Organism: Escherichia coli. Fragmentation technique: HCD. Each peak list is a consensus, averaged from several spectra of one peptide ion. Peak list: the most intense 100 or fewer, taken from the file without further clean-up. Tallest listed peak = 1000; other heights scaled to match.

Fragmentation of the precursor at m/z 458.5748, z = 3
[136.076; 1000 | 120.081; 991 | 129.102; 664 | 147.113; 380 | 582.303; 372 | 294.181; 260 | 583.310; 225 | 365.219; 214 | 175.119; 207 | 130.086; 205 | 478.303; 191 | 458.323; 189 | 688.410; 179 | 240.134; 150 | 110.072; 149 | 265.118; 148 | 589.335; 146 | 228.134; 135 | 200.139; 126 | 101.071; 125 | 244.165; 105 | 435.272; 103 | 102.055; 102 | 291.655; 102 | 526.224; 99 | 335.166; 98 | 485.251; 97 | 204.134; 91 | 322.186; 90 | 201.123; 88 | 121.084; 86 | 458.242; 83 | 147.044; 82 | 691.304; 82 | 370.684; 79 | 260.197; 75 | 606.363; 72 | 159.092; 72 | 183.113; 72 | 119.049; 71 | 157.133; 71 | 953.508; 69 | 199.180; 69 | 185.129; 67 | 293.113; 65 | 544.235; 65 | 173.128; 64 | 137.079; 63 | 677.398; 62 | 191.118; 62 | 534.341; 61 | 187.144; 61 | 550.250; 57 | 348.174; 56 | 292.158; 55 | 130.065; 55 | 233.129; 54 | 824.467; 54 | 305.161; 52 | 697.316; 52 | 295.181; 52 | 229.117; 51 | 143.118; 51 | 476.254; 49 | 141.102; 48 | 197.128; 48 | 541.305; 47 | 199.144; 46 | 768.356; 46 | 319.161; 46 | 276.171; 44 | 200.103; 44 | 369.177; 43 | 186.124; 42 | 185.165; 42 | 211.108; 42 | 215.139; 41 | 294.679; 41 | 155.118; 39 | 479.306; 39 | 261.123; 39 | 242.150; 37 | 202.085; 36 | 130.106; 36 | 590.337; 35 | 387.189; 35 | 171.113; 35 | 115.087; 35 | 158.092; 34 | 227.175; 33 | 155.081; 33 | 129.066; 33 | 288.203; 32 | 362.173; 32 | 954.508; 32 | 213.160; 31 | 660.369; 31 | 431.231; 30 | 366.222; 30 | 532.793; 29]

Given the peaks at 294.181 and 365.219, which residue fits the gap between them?
They sit 71.038 apart, and that matches alanine (A) (residue mass 71.037).

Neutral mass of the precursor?
The neutral mass is 1372.703 Da, from (m/z − 1.00728) × 3.

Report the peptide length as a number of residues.
The peptide has 11 residues.

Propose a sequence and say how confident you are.
YEKEFAQLAFK (confident)

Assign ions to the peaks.
y1 at 147.113; y2 at 294.181; y3 at 365.219; y3^2 at 183.113; y4 at 478.303; y5 at 606.363; y6 at 677.398; y7 at 824.467; y8 at 953.508; y9^2 at 541.305; b2 at 293.113; b3^2 at 211.108; b4 at 550.250; b5 at 697.316; b6 at 768.356; y1-H2O at 129.102; y1-NH3 at 130.086; y2-H2O at 276.171; y5-NH3 at 589.335; y6-NH3 at 660.369; y9-NH3^2 at 532.793; a2 at 265.118; int LA-CO at 157.133; int LA at 185.129; int AQ at 200.103; int QL at 242.150; int EKE-H2O at 369.177; int EKE at 387.189; int KEFA at 476.254; immonium Q at 101.071; immonium E at 102.055; immonium F at 120.081; immonium Y at 136.076; immonium F 13C at 121.084; y1-H2O 13C at 130.106; immonium Y 13C at 137.079; y2 13C at 295.181; y3 13C at 366.222; y4 13C at 479.306; y5-NH3 13C at 590.337; y8 13C at 954.508

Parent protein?
Medium/long-chain acyl-CoA thioesterase YigI (yigI, P0ADP2), residues 35 to 45.

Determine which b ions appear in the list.
b2, b3, b4, b5 and b6.

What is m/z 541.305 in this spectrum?
m/z 541.305 is y9^2: the last 9 residues (KEFAQLAFK), charge 2+.